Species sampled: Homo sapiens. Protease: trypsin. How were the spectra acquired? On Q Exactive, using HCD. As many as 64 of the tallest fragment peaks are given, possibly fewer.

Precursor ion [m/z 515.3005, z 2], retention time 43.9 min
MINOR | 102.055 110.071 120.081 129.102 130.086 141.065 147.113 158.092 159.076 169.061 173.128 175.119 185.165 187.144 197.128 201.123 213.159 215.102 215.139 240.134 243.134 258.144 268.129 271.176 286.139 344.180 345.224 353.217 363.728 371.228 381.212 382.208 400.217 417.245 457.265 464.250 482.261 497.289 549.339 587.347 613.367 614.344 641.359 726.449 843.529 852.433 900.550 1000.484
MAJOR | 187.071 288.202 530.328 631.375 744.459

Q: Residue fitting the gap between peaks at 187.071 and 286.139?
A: A residue mass of 99.068, that of valine (V), matches the observed gap of 99.068.

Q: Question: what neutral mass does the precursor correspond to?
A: (m/z − 1.00728) × 2 = 1028.586 Da.

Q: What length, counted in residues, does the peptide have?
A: It has 9 residues.

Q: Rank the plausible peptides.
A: Q[Deamidated]GVLTLEIR
Assignment confidence: very strong

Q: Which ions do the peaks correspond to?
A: y1 175.119 | y2 288.202 | y3 417.245 | y4 530.328 | y5 631.375 | y6 744.459 | y7 843.529 | y8 900.550 | b2 187.071 | b3 286.139 | y1-NH3 158.092 | y2-NH3 271.176 | y3-NH3 400.217 | y5-NH3 614.344 | y6-H2O 726.449 | y6-H2O^2 363.728 | b2-H2O 169.061 | b3-H2O 268.129 | b4-H2O 381.212 | b5-H2O 482.261 | a1 102.055 | a2 159.076 | a3 258.144 | int VL-CO 185.165 | int LT-CO 187.144 | int LT-H2O 197.128 | int VL 213.159 | int LT 215.139 | int LE 243.134 | int TLE 344.180 | int GVLT 371.228 | int LTLE 457.265

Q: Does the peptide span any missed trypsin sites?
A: No, none.

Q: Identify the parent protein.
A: Myosin-binding protein C, cardiac-type (MYBPC3, Q14896), residues 1233 to 1241.

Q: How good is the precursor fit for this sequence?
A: The theoretical m/z is 515.3006, which gives an error of -0.2 ppm.

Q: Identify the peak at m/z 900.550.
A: m/z 900.550, ion y8, the last 8 residues (GVLTLEIR), charge 1+.